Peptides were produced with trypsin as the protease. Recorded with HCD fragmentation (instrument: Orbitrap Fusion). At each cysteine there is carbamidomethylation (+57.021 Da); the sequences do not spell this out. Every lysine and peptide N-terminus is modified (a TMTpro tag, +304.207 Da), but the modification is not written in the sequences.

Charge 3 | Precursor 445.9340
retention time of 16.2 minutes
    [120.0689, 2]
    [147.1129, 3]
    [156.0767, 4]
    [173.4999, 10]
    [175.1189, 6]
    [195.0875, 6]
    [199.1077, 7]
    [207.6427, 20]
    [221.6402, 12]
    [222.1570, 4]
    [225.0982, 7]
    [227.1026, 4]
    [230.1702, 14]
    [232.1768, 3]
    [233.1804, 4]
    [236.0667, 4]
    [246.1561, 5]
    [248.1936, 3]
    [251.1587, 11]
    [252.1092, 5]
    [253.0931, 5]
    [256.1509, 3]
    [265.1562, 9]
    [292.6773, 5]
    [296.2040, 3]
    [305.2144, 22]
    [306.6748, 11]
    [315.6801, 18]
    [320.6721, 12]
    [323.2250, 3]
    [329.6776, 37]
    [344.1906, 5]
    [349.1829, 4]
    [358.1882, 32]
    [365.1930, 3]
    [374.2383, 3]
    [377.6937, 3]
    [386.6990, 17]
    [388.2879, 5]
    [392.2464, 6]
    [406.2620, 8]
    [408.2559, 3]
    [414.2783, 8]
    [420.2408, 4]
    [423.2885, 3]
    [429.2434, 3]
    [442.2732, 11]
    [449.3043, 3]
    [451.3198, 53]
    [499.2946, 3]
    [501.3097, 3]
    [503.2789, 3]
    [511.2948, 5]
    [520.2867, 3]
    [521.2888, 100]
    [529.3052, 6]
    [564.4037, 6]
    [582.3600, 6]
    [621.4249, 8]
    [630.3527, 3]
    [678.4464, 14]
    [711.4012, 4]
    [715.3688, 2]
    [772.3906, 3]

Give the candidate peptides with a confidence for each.
TDHGGIK - 99%

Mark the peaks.
internal HG at 195.0875, internal DH-CO at 225.0982, internal HGG at 252.1092, internal DH at 253.0931, tag ion at 305.2144, b3-H2O^2 at 320.6721, b3^2 at 329.6776, b4-H2O^2 at 349.1829, b4^2 at 358.1882, internal HGGI at 365.1930, b5-H2O^2 at 377.6937, b5^2 at 386.6990, b1 at 406.2620, y5^2 at 408.2559, y1 at 451.3198, b2-H2O at 503.2789, b2 at 521.2888, y2 at 564.4037, y3 at 621.4249, a3 at 630.3527, y4 at 678.4464, b4 at 715.3688, b5 at 772.3906